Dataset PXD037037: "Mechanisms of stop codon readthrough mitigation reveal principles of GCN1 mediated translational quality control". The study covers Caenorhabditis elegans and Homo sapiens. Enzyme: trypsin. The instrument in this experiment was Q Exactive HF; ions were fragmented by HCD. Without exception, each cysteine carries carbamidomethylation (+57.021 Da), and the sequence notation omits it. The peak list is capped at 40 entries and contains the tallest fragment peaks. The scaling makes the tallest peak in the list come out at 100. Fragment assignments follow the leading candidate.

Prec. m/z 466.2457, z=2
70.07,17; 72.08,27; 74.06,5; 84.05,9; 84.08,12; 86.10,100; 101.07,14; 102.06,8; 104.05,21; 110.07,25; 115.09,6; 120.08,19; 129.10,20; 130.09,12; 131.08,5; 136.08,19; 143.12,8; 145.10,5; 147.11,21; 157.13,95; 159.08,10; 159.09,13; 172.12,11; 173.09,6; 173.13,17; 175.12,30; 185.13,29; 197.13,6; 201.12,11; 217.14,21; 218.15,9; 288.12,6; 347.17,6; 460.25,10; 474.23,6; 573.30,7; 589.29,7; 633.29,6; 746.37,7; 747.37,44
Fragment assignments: 175.12: y1, 347.17: y3, 460.25: y4, 589.29: y5, 747.37: y7, 185.13: b2, 157.13: a2, 131.08: int. SA-CO, 159.08: int. SA, 173.13: int. IS-CO, 201.12: int. IS, 288.12: int. SAE, 84.05: imm(E-H2O), 86.10: imm(L/I), 102.06: imm(E)
Best hit: AISAELGDR
Match probability: 98%
Other candidates: none found
Chemical formula: C38H66N12O15
Calculated monoisotopic mass: 930.4771 Da
Explained intensity: 55%
Bond coverage: 5 of 8
Protein match: Splicing factor U2AF 35 kDa subunit (uaf-2, Q9U2U0)
Position in protein: 185-193
Species: Caenorhabditis elegans
Residues the ladder does not order: A1-I2, S3-A4, G7-D8